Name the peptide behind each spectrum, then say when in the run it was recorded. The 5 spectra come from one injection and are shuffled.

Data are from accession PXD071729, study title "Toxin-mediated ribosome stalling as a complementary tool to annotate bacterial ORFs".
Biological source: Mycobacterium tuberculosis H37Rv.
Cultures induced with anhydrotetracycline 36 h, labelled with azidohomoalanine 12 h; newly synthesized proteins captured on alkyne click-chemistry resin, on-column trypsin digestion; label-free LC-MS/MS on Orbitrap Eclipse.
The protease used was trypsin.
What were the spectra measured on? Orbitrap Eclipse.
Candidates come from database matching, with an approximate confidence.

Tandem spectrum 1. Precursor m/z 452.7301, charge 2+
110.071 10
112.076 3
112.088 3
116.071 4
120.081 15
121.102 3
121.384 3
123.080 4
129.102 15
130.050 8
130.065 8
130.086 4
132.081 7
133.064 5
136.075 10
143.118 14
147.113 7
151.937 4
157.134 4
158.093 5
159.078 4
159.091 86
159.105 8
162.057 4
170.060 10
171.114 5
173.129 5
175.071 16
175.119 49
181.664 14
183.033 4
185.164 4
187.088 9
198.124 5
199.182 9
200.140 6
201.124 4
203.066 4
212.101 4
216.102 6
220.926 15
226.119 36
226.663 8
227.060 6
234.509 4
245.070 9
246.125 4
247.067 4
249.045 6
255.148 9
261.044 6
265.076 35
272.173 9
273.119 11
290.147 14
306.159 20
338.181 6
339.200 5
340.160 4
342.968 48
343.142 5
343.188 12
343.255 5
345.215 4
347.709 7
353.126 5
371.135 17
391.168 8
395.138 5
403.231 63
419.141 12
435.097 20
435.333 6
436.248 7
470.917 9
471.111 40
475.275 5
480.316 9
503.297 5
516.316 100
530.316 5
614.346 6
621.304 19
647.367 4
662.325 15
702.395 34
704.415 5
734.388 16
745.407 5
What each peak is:
y1 175.12
y2 290.15
y3 403.23
y4 516.32
y5 702.40
b2 203.07
y1-NH3 158.09
y2-NH3 273.12
y5-NH3++ 343.19
b3-H2O 371.14
a2 175.07
immonium R-NH3 112.09
immonium W 159.09
Candidate sequences:
  DSWLIDR, probability 0.98
RT (min): 71.9

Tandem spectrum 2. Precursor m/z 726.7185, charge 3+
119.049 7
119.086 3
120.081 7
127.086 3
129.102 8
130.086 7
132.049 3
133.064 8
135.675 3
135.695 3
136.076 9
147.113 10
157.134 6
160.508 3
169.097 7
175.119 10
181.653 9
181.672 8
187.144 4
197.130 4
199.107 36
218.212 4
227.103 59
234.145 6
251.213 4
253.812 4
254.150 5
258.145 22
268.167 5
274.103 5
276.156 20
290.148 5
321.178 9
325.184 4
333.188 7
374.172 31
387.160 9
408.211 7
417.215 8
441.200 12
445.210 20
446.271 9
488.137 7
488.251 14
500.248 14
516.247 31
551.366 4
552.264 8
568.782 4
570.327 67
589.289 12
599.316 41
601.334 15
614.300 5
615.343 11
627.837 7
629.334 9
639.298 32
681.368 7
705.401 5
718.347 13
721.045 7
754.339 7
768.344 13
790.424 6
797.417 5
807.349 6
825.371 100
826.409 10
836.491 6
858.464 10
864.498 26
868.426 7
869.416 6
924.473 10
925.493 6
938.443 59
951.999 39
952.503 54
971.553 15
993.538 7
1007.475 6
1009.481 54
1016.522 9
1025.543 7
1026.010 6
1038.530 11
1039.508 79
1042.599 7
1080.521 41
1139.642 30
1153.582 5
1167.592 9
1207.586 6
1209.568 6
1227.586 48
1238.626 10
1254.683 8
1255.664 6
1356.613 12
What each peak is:
y1 147.11
y2 276.16
y5 589.29
y7 858.46
y8 971.55
y9 1042.60
y10 1139.64
y10++ 570.33
y11 1254.68
y11++ 627.84
y14++ 790.42
b3 387.16
b4 500.25
b5 599.32
b8 924.47
b9 1039.51
b10++ 568.78
b11 1207.59
b17++ 952.00
b18++ 1016.52
y1-H2O 129.10
y1-NH3 130.09
y2-H2O 258.15
precursor-NH3+++ 721.05
int(PEVD) 441.20
int(PALLR) 551.37
b17++ isotope 952.50
Candidate sequences:
  RDDIVPEVDPALLRPTDEK, probability 0.99
RT (min): 86.2

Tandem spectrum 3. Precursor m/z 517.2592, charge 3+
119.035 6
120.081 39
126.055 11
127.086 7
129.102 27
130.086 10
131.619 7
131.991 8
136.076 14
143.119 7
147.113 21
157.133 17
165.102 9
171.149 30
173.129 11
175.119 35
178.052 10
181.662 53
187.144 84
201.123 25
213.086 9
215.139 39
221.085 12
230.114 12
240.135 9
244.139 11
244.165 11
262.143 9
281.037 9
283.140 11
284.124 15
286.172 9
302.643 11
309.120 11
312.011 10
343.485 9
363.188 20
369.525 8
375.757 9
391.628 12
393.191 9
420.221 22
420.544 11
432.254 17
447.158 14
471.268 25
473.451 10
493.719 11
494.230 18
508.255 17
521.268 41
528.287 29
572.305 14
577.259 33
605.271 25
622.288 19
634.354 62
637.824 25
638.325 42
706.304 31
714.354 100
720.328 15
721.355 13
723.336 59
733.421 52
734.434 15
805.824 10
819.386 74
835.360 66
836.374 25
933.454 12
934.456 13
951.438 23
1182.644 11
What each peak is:
y1 147.11
y2 262.14
y3 363.19
y4 494.23
y5 622.29
y6 723.34
y8 951.44
b2 244.14
b4 471.27
b5 528.29
b7 714.35
y1-H2O 129.10
y1-NH3 130.09
y5-H2O++ 302.64
y6-NH3 706.30
y7-NH3 819.39
Candidate sequences:
  SRVQGADLTQMTDK, probability 0.99
RT (min): 48.3

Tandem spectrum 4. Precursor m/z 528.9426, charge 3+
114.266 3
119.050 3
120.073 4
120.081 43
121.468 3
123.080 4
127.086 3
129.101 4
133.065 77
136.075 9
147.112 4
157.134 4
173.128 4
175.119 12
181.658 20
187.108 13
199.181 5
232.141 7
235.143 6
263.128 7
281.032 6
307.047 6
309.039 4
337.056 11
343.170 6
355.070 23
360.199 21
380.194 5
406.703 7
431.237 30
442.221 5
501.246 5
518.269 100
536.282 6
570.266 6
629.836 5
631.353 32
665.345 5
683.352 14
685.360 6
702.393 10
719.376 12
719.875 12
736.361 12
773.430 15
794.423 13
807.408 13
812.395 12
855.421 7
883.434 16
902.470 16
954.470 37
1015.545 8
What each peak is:
y1 175.12
y2 232.14
y3 360.20
y4 431.24
y5 518.27
y6 631.35
y7 702.39
y8 773.43
y9 902.47
y10 1015.55
y14++ 719.38
b5 570.27
b6 683.35
b7 812.40
b7++ 406.70
b8 883.43
b8++ 442.22
b9 954.47
y3-NH3 343.17
y5-NH3 501.25
y7-NH3 685.36
b6-H2O 665.35
int(EHL) 380.19
immonium F 120.08
y14++ isotope 719.88
Candidate sequences:
  FGVEHLEAALSAQGR, probability 0.99
RT (min): 81.5

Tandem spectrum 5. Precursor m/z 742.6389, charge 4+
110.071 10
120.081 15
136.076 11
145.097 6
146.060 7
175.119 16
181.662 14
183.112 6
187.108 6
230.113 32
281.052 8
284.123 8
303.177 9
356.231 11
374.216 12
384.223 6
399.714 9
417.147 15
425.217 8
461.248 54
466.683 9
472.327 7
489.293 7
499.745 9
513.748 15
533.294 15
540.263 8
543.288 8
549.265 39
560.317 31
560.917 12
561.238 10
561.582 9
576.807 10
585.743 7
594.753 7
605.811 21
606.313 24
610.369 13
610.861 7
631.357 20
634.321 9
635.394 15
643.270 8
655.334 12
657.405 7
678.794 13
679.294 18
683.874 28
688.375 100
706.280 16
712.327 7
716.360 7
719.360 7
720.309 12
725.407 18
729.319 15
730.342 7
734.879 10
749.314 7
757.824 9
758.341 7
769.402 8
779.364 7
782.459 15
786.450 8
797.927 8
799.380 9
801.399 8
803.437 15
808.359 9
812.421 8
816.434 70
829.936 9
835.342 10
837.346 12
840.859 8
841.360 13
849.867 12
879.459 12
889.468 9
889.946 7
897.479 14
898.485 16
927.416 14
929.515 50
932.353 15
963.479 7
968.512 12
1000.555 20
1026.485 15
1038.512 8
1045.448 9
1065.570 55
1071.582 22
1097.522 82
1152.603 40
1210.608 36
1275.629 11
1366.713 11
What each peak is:
y1 175.12
y3 303.18
y4 374.22
y5 461.25
y6 560.32
y7 631.36
y8 688.38
y9 816.43
y10 929.52
y11 1000.56
y12 1071.58
y19++ 829.94
b5 543.29
b9 927.42
b10 1026.49
b10++ 513.75
b11 1097.52
b11++ 549.27
b12 1210.61
b12++ 605.81
b13++ 655.33
y9-H2O++ 399.71
b11-H2O++ 540.26
a2 145.10
int(VS) 187.11
int(AALQ) 384.22
b12++ isotope 606.31
Candidate sequences:
  TADVRPGDDVAIVGLGGVGM[+15.9949]AALQGAVSAGAR, probability 0.99
RT (min): 100.3